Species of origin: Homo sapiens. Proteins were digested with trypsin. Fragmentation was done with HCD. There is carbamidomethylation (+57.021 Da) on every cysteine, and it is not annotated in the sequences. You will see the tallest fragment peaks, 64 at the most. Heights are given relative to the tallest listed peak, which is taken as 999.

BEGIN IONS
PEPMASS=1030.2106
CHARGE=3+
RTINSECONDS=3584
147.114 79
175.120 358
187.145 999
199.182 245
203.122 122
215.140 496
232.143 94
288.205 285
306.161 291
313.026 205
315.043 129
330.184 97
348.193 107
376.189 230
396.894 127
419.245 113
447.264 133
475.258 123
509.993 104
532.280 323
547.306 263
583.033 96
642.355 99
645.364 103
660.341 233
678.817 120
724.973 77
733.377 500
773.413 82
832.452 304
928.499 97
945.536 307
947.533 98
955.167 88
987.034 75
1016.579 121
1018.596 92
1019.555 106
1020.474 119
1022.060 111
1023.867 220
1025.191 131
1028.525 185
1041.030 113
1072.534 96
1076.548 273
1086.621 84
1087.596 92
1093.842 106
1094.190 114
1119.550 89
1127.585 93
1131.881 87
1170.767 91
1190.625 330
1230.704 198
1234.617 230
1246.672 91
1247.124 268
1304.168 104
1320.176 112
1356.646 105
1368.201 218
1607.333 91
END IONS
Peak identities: 175.120 = y1 +R | 306.161 = y2 +M | 419.245 = y3 +L | 547.306 = y4 +Q | 733.377 = y5 +W | 832.452 = y6 +V | 945.536 = y7 +L | 1016.579 = y8 +A | 1230.704 = y10 +TL
Proposed sequence: [Acetyl]-FSLVGIAGQDLNEGNSTLTLALVWQLMR (highly likely, 90%)
Chemical formula: C138H222N36O42S | Calculated monoisotopic mass: 3087.6063 Da | Intensity explained: 22% | Source protein: Plastin-1 (PLS1, Q14651) | Position in protein: 474-501 | Protein's organism: Homo sapiens